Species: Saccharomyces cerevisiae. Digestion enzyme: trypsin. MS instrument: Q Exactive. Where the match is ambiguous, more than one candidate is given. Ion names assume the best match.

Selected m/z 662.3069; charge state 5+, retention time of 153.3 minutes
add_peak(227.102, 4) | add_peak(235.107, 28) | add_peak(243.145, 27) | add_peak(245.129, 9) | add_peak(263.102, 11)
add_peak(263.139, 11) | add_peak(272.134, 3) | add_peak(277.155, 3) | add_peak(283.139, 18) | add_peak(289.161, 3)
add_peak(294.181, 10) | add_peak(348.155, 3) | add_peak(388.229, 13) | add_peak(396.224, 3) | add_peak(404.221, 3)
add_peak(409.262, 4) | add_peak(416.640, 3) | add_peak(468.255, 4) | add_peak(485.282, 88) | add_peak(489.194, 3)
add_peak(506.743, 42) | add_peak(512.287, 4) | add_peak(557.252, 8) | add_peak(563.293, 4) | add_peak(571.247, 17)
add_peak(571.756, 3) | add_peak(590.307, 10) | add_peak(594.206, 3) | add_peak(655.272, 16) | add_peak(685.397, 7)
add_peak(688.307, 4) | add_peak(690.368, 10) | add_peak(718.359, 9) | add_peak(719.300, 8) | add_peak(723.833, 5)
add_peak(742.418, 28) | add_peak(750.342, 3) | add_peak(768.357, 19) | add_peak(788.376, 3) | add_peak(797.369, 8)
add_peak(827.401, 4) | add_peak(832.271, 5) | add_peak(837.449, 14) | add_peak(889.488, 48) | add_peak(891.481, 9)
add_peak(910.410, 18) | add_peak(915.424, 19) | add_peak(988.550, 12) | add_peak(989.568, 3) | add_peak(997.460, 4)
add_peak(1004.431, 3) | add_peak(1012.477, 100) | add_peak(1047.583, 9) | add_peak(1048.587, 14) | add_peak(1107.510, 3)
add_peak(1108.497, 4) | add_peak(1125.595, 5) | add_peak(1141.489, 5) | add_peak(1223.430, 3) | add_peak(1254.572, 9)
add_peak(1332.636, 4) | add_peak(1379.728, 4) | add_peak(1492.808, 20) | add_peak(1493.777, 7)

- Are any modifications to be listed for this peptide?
  Modified: yes (deamidation on N17 and methylthio (MMTS) blocking on C19).

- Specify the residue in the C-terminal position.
  The residue is arginine (R).

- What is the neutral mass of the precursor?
  In daltons, 3306.498, from (m/z − 1.00728) × 5.

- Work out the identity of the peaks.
  y2 (289.161) | y3 (388.229) | y4 (485.282) | y4^2 (243.145) | y6 (685.397) | y7 (742.418) | y8 (889.488) | y9 (988.550) | y13^2 (723.833) | y14^2 (797.369) | y16^2 (910.410) | y22^3 (827.401) | b2 (235.107) | y2-NH3 (272.134) | y4-NH3 (468.255) | internal PEFN(deam) (489.194)

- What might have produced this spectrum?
  SFFDESDPNKAHLPEFN(deam)GC(mmts)HVFGSIPVNR
Conf.: 0.90

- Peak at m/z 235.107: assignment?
  m/z 235.107 corresponds to b2, i.e. the first 2 residues (SF), charge 1+.

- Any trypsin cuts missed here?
  1 left uncut: after K10.

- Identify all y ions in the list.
  y2, y3, y4, y6, y7, y8, y9, y13, y14, y16 and y22.